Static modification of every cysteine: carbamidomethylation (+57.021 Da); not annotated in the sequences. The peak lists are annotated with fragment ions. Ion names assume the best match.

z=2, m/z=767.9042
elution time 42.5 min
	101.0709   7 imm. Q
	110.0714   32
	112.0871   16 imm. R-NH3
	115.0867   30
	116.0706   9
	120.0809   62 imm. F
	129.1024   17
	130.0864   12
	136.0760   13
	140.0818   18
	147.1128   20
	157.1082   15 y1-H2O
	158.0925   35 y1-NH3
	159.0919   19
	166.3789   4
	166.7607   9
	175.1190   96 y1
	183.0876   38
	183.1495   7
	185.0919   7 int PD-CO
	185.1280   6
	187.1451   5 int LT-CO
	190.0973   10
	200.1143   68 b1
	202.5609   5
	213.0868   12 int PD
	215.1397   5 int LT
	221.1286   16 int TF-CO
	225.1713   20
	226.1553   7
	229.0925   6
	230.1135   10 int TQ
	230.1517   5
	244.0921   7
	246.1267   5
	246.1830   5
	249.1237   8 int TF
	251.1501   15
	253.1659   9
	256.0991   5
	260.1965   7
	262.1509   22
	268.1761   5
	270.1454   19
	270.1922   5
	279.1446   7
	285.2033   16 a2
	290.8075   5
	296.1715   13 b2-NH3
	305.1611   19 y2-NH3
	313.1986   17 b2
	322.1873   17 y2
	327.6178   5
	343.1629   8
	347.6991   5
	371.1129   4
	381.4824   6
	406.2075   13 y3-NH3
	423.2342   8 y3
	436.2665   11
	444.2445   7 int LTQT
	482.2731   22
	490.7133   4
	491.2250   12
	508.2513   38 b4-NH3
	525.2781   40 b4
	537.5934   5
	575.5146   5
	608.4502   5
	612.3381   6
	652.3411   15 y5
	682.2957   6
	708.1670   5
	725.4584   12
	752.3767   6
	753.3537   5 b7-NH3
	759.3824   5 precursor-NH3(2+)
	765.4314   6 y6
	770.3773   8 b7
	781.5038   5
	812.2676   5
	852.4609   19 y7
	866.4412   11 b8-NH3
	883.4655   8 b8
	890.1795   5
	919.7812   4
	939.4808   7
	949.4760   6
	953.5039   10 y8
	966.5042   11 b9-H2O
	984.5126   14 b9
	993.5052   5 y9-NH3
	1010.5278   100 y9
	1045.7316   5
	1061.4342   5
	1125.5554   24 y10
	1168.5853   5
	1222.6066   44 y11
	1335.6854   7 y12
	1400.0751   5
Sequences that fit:
- (carb)-RLPDGTSLTQTFR 99%
Molecular formula: C65H107N21O22; Mass error: +2.5 ppm

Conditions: Organism of origin: Homo sapiens. Fragmentation technique: HCD.